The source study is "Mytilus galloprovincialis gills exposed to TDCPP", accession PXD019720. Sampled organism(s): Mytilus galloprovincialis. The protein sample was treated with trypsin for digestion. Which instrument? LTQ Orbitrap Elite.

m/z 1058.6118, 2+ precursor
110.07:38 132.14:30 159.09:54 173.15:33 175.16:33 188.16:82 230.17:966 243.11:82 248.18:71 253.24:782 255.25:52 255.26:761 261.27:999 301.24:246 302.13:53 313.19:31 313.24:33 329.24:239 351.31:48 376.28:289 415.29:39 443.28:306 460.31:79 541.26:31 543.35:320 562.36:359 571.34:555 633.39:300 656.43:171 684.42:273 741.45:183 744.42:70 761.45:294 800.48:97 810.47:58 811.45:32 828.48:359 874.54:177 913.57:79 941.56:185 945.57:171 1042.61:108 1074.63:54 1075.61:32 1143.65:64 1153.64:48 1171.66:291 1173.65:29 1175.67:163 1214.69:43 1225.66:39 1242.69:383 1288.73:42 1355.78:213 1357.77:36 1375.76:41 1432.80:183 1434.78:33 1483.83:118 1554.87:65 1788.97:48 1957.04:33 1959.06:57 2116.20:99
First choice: [TMT6plex]-VNQIGSITEAIQAWK[TMT6plex]
Match confidence: almost certain
Neutral mass: 2115.209 Da
Peak labels: immonium W (159.09), tag ion (230.17), internal NQ (243.11), a_1 (301.24), internal TEA (302.13), internal AIQ (313.19), b_1 (329.24), y_1 (376.28), a_2 (415.29), b_2 (443.28), a_3 (543.35), y_2 (562.36), b_3 (571.34), y_3 (633.39), a_4 (656.43), b_4 (684.42), b_5 (741.45), y_4-NH3 (744.42), y_4 (761.45), a_6 (800.48), b_6-H2O (810.47), b_6-NH3 (811.45), b_6 (828.48), y_5 (874.54), a_7 (913.57), b_7 (941.56), y_6 (945.57), b_8 (1042.61), y_7 (1074.63), b_9-H2O (1153.64), b_9 (1171.66), y_8 (1175.67), a_10 (1214.69), b_10-NH3 (1225.66), b_10 (1242.69), b_11 (1355.78), y_10-H2O (1357.77), y_11 (1432.80), b_12 (1483.83), b_13 (1554.87)